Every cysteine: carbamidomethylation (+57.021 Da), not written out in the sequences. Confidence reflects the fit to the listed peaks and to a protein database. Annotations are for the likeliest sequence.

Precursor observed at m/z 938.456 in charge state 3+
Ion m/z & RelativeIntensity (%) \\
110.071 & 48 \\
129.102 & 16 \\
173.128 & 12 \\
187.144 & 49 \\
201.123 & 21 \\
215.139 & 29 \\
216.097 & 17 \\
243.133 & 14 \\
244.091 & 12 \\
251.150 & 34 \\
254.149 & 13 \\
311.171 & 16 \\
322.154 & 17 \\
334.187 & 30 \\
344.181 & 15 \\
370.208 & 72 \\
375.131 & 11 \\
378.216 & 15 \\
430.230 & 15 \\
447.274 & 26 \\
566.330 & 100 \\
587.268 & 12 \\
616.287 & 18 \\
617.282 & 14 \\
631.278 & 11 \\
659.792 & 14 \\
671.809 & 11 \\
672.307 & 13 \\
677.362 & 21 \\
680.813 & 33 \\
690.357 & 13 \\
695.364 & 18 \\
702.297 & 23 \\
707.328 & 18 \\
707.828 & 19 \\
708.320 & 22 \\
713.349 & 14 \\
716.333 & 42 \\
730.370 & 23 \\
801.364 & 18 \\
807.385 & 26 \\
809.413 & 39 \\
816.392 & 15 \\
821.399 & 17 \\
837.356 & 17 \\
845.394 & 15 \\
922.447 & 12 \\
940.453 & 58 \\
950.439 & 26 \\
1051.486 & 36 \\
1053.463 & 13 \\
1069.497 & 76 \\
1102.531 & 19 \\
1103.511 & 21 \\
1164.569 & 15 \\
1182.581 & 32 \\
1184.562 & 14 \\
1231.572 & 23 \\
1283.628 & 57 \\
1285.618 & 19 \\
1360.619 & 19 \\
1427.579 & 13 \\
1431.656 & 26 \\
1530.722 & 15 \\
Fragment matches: 370.208 (y3), 566.330 (y5), 695.364 (y6), 809.413 (y7), 940.453 (y8), 1069.497 (y9), 1182.581 (y10), 1283.628 (y11), 201.123 (b2), 430.230 (b4), 730.370 (b7), 845.394 (b8), 1102.531 (b10), 1231.572 (b11), 616.287 (b11^2), 1360.619 (b12), 680.813 (b12^2), 1431.656 (b13), 716.333 (b13^2), 1530.722 (b14), 816.392 (b15^2), 215.139 (y2-H2O), 677.362 (y6-H2O), 922.447 (y8-H2O), 1051.486 (y9-H2O), 1164.569 (y10-H2O), 311.171 (b3-H2O), 713.349 (b7-NH3), 671.809 (b12-H2O^2), 672.307 (b12-NH3^2), 707.328 (b13-H2O^2), 807.385 (b15-H2O^2), 173.128 (a2), 216.097 (int(SQ)), 243.133 (int(IE)), 244.091 (int(NE)), 251.150 (int(HL)), 334.187 (int(PVH)), 344.181 (int(TIE)), 375.131 (int(EMN)), 110.071 (Imm-H), 707.828 (b13-H2O^2 13C)
Rank 1: LSQTSNVDKEEEAVTIEMNEPVHLT
Assignment confidence: 0.99
Alternatives: none in contention
Modified residues: none
Formula: C118H193N31O46S
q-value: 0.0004
Source protein: Proliferating cell nuclear antigen (Pcna, P17918)
Taxon: Mus musculus
Observed mass: 2812.346 Da
Stretches of unproven order: L1-S2, Q3-T4, S5-V7, K9-E10, P21-V22, H23-T25

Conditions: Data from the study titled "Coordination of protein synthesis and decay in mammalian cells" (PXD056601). Organism of origin: Mus musculus. Enzymatic digestion was performed using trypsin. MS2 spectra: HCD, acquired on Orbitrap Exploris 480.